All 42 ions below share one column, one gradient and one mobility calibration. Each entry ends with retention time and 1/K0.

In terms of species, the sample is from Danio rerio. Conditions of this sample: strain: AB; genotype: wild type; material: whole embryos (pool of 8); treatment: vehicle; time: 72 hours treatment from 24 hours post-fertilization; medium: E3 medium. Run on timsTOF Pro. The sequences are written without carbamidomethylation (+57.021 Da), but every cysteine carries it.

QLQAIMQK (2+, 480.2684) RT 57.1 min; 1/K0 = 0.796
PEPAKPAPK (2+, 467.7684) RT 16.5 min; 1/K0 = 0.765
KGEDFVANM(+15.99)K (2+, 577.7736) RT 21.4 min; 1/K0 = 0.875
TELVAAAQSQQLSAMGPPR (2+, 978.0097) RT 61.0 min; 1/K0 = 1.122
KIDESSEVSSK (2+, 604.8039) RT 18.5 min; 1/K0 = 0.875
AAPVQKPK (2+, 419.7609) RT 15.9 min; 1/K0 = 0.743
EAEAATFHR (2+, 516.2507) RT 20.6 min; 1/K0 = 0.837
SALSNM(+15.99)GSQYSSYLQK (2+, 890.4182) RT 53.1 min; 1/K0 = 1.061
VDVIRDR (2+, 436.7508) RT 21.9 min; 1/K0 = 0.772
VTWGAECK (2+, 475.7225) RT 53.1 min; 1/K0 = 0.775
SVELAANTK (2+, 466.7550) RT 23.3 min; 1/K0 = 0.781
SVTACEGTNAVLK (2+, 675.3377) RT 52.6 min; 1/K0 = 0.920
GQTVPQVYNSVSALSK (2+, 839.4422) RT 60.7 min; 1/K0 = 1.043
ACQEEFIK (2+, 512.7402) RT 53.2 min; 1/K0 = 0.827
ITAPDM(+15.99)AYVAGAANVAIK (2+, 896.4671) RT 62.1 min; 1/K0 = 1.088
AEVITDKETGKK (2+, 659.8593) RT 18.4 min; 1/K0 = 0.903
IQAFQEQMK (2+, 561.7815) RT 55.7 min; 1/K0 = 0.869
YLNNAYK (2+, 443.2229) RT 22.8 min; 1/K0 = 0.779
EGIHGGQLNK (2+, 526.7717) RT 19.6 min; 1/K0 = 0.817
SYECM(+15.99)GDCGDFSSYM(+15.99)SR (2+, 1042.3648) RT 49.9 min; 1/K0 = 1.097
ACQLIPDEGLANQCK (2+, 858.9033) RT 57.6 min; 1/K0 = 1.042
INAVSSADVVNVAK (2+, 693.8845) RT 55.6 min; 1/K0 = 0.973
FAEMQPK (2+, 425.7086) RT 52.7 min; 1/K0 = 0.741
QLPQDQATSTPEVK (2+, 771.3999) RT 49.9 min; 1/K0 = 0.986
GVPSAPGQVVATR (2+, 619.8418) RT 52.3 min; 1/K0 = 0.856
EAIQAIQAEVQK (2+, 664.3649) RT 55.5 min; 1/K0 = 0.929
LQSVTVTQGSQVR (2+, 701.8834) RT 51.9 min; 1/K0 = 0.943
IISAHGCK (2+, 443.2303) RT 16.8 min; 1/K0 = 0.787
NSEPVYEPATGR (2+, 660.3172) RT 50.0 min; 1/K0 = 0.884
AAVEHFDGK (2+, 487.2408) RT 20.9 min; 1/K0 = 0.791
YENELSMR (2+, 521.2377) RT 53.2 min; 1/K0 = 0.857
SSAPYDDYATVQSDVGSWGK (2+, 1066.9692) RT 59.9 min; 1/K0 = 1.139
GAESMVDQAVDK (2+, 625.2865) RT 51.9 min; 1/K0 = 0.878
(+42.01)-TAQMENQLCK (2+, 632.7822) RT 37.2 min; 1/K0 = 0.913
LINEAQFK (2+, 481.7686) RT 58.5 min; 1/K0 = 0.780
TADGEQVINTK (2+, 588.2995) RT 49.5 min; 1/K0 = 0.870
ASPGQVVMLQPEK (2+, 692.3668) RT 60.2 min; 1/K0 = 0.950
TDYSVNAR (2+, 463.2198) RT 21.3 min; 1/K0 = 0.757
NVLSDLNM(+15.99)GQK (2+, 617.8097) RT 59.4 min; 1/K0 = 0.892
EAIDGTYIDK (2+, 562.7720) RT 52.2 min; 1/K0 = 0.846
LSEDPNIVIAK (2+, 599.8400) RT 58.9 min; 1/K0 = 0.880
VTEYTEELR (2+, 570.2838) RT 52.7 min; 1/K0 = 0.860